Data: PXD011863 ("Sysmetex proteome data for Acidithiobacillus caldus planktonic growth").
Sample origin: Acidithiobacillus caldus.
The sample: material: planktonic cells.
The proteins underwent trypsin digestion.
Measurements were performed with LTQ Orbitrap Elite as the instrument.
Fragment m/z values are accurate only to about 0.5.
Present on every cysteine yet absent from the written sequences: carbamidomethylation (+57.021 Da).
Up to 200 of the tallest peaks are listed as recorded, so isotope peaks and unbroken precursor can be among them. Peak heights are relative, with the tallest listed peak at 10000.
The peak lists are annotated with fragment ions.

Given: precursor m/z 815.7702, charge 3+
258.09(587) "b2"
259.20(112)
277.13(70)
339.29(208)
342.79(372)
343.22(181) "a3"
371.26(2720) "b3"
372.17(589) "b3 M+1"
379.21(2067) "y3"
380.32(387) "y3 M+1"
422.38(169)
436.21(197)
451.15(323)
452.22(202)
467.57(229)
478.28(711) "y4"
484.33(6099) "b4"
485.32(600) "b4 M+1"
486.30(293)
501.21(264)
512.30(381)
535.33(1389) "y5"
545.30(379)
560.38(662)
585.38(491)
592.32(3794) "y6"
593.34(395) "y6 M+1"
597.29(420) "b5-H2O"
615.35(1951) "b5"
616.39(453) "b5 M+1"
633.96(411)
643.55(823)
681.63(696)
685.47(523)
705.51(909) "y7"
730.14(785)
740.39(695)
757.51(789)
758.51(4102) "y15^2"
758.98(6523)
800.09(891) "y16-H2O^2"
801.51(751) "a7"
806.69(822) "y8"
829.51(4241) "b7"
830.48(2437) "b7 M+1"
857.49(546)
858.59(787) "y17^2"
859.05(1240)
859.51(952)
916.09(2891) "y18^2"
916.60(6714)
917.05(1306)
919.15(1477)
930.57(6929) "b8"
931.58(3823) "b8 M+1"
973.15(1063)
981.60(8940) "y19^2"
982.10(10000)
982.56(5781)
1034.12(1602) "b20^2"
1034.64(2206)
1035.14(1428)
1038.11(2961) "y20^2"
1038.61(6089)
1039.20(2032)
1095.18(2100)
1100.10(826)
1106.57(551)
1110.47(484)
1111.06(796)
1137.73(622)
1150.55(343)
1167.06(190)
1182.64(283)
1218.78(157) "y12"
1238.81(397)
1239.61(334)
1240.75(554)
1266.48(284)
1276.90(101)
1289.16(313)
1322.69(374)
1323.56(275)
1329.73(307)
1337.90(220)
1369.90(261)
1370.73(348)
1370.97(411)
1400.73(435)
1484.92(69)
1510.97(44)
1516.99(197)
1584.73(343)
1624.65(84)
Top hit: [+43.0058]-DVLLMDVTPLSLGIETLGGVMTK - fairly confident, 90%
Molecular formula: C107H185N25O35S2
Calculated mass: 2444.2906 Da
Explained intensity: 49%
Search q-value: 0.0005
Protein match: Chaperone protein DnaK (dnaK, A0A1E7YMD0)
Location: 388-410
Measured neutral mass: 2444.289 Da
Residues the ladder does not order: D1-V2, P9-S11, L12-E15, M21-K23